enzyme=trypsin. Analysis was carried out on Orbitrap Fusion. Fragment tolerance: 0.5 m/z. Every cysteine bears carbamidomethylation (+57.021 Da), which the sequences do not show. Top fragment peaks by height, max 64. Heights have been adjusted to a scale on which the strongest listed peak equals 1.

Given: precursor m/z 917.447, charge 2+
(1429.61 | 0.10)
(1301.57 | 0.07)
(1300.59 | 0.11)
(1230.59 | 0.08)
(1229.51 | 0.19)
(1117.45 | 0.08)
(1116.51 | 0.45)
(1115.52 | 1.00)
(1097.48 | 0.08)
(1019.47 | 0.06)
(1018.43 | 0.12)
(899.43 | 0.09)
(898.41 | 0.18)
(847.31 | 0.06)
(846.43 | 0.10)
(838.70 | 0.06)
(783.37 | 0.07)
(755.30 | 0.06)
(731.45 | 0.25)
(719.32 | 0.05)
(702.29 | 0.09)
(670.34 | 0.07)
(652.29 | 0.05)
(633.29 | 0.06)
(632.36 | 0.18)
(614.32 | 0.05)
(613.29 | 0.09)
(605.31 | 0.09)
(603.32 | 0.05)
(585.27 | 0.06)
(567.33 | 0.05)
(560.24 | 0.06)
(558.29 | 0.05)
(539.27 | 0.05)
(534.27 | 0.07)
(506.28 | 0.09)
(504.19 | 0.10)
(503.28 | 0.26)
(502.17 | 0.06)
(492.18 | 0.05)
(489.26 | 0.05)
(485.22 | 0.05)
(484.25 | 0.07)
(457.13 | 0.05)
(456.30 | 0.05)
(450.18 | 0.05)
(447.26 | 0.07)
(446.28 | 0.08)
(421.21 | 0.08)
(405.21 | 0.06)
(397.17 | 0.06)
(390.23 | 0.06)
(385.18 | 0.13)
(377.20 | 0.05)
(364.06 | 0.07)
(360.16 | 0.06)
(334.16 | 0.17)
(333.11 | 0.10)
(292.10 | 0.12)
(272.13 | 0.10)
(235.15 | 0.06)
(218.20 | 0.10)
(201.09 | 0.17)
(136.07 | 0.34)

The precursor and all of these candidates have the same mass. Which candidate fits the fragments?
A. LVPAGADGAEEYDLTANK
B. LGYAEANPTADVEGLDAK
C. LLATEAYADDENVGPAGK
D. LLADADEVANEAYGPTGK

Candidate B: LGYAEANPTADVEGLDAK.

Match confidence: very strong, 99%
Fragment assignments: {"136.07": "Imm-Y", "201.09": "y2-17", "218.20": "y2", "333.11": "y3", "334.16": "b3", "377.20": "a4", "405.21": "b4", "446.28": "y4", "503.28": "y5", "504.19": "y5 isotope", "506.28": "a5", "534.27": "b5", "558.29": "y11^2", "605.31": "b6", "632.36": "y6", "633.29": "y6 isotope", "702.29": "b7-17", "719.32": "b7", "731.45": "y7", "846.43": "y8", "847.31": "y8 isotope", "1018.43": "y10", "1019.47": "y10 isotope", "1097.48": "y11-18", "1115.52": "y11", "1116.51": "y11 isotope", "1229.51": "y12", "1230.59": "y12 isotope", "1300.59": "y13", "1301.57": "y13 isotope", "1429.61": "y14"}